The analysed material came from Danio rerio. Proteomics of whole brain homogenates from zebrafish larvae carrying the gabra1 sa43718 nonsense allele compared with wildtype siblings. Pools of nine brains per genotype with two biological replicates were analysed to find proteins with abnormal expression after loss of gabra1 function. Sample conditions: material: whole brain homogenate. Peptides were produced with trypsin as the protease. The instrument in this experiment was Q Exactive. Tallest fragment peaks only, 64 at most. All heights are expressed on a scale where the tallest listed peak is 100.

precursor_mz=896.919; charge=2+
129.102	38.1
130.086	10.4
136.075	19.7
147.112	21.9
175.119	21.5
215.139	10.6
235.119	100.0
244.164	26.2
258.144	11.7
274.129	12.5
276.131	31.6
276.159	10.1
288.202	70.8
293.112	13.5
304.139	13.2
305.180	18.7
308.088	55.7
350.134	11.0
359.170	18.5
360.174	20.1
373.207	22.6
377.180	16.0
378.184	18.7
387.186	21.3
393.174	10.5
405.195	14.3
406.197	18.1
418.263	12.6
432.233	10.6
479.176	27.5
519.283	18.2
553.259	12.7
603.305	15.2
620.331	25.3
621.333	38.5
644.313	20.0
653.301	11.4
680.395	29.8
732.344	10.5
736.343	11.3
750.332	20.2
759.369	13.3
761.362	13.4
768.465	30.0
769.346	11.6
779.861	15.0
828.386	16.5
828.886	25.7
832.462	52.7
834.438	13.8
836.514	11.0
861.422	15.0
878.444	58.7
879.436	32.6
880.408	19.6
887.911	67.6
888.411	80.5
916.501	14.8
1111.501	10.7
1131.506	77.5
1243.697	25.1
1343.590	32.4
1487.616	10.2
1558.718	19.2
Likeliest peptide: HPSKPDPSGEC[+57.0215]TPDLR [near certain]
Modified residues: carbamidomethylation on C11; Chemical formula: C74H117N23O27S; Calculated monoisotopic mass: 1791.8210 Da; Backbone bonds with an ion: 9 of 15; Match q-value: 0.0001; Protein's organism: Danio rerio; Stretches of unproven order: P5-D6, S8-E10, C11-D14
Annotated peaks: [(175.12, "y1"), (235.12, "b2"), (288.20, "y2"), (304.14, "b3-H2O"), (432.23, "b4-H2O"), (644.31, "b6-H2O"), (736.34, "y13²⁺"), (759.37, "b7"), (761.36, "y6"), (779.86, "y14²⁺"), (828.39, "y15²⁺"), (828.89, "y15²⁺+i"), (887.91, "p-H2O²⁺"), (888.41, "p-NH3²⁺"), (1131.51, "y10"), (1343.59, "y12"), (1487.62, "b14-H2O"), (1558.72, "y14")]